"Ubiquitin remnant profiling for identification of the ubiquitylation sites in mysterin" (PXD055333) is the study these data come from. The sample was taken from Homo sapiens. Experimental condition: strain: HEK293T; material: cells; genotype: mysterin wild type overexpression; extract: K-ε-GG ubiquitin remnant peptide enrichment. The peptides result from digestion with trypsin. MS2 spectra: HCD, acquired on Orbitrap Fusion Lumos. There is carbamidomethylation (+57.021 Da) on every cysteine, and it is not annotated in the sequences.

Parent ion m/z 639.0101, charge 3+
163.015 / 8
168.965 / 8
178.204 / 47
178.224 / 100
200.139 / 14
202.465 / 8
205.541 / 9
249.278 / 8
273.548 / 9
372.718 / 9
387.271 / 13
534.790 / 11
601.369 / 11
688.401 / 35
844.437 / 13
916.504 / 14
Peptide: NLK[GG]LEGTEDLSDVLVR
ID confidence: 90%
Not ruled out: none found
Modified residues: a diglycine remnant of ubiquitin on K3
Chemical formula: C81H139N23O30
Precursor error: +1.4 ppm
Source protein: Condensin complex subunit 2 (NCAPH, Q15003)
Protein positions: 723-738
Protein's organism: Homo sapiens
Order not fixed by the main ion series: N1-L2, K3-E8, D9-L10, D12-V13, L14-R16
Identified fragments: 200.139 a2; 387.271 y3; 601.369 y5; 688.401 y6; 844.437 y14^2; 916.504 y8